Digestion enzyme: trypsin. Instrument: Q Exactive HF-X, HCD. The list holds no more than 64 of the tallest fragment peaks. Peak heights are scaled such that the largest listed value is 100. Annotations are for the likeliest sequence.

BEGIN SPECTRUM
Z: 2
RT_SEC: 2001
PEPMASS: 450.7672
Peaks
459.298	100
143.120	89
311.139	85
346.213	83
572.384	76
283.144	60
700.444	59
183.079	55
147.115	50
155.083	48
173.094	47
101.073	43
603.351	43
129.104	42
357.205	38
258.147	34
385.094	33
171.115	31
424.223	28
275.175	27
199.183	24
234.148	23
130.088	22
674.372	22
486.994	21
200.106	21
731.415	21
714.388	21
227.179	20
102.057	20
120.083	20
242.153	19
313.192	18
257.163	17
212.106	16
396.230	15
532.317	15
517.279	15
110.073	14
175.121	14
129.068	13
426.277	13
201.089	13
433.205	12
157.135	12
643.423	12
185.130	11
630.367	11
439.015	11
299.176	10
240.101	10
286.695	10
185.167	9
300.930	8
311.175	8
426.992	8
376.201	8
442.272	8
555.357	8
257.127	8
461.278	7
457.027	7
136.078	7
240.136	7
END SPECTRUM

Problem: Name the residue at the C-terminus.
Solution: Lysine (K)

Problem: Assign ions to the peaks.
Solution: y1 +K 147.115; y2 +Q 275.175; y3 +A 346.213; y4 +L 459.298; y5 +L 572.384; y5++ 286.695; y6 +A 643.423; y7 +G 700.444; b2 +EA 201.089; y1-H2O 129.104; y1-NH3 130.088; y2-H2O 257.163; y2-NH3 258.147; y4-NH3 442.272; y5-NH3 555.357; b2-H2O 183.079; b3-H2O 240.101; b4-H2O 311.139; b5-H2O 424.223; a1 102.057; a2 173.094; internal AG 129.068; internal AL-CO 157.135; internal AL 185.130; internal LL-CO 199.183; internal AQ 200.106; internal LL 227.179; internal GAL 242.153; internal LAQ 313.192; internal LLAQ 426.277; Q immonium 101.073

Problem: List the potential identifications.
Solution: EAGALLAQK (99%)

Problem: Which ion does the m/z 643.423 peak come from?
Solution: m/z 643.423: y6, the last 6 residues (ALLAQK), charge 1+.

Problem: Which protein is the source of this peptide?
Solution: Chloride channel protein (KII88_05305, A0AB35FZL2, Leuconostoc gelidum), residues 128 to 136 (other genes whose proteins hold it: 1).